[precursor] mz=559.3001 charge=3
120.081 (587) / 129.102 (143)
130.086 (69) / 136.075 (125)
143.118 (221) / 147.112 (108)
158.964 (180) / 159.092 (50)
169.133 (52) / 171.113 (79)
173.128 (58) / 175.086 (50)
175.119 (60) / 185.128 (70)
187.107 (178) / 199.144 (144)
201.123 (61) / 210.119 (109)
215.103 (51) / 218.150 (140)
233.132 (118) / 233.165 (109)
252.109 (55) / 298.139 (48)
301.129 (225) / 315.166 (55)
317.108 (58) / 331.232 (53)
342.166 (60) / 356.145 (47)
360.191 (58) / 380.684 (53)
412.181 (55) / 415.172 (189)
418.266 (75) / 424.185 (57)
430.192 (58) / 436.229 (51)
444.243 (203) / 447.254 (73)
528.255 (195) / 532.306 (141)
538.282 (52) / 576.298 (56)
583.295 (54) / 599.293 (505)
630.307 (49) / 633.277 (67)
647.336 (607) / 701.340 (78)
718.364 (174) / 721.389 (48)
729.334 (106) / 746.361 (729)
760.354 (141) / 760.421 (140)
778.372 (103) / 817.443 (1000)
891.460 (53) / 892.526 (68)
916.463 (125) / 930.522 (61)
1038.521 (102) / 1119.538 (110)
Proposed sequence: YHNIAFIGIDNSLAK (secure, 99%)
PTMs: none | Elemental formula: C77H118N20O22 | Error: +3.3 ppm | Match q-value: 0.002 | Protein match: Calcineurin-like phosphoesterase domain-containing protein (NCAV_1594, A0A2K5ASY1) | Taxon: Candidatus Nitrosocaldus | Precursor neutral mass: 1674.878 Da | Order not fixed by the main ion series: Y1-H2
Assigned peaks: y8+ = 817.44 | b6+ = 746.36 | y6+ = 647.34 | immonium F = 120.08 | b5+ = 599.29 | b2+ = 301.13 | IG-CO internal = 143.12 | b4+ = 528.26 | b3+ = 415.17 | a6+ = 718.36 | y1-H2O+ = 129.10 | y5+ = 532.31 | y7+ = 760.42 | y2+ = 218.15 | immonium Y = 136.08 | b8+ = 916.46 | y1+ = 147.11 | b6-NH3+ = 729.33 | IG internal = 171.11 | y4+ = 418.27 | IA internal = 185.13 | y1-NH3+ = 130.09 | y2-NH3+ = 201.12 | y9+ = 930.52 | IDNS internal = 430.19 | DNS internal = 317.11 | HN internal = 252.11 | y6-H2O++ = 315.17 | y3+ = 331.23 | HNIA internal = 436.23 | y6-NH3+ = 630.31

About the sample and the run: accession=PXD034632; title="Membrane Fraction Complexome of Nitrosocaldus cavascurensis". Source organism: Candidatus Nitrosocaldus cavascurensis. Experimental condition: material: cell membrane fraction; medium: freshwater medium with 1 mM ammonium chloride and 1 mM pyruvate; setting: bioreactor batch culture at 68 °C, pH 7.0; extract: n-dodecyl-beta-D-maltoside solubilized membrane proteins, blue-native PAGE gel bands. Protease used: trypsin. Which instrument? Q Exactive HF. These are deconvoluted peaks, so an ion of higher charge, the precursor included, can appear at its 1+ m/z.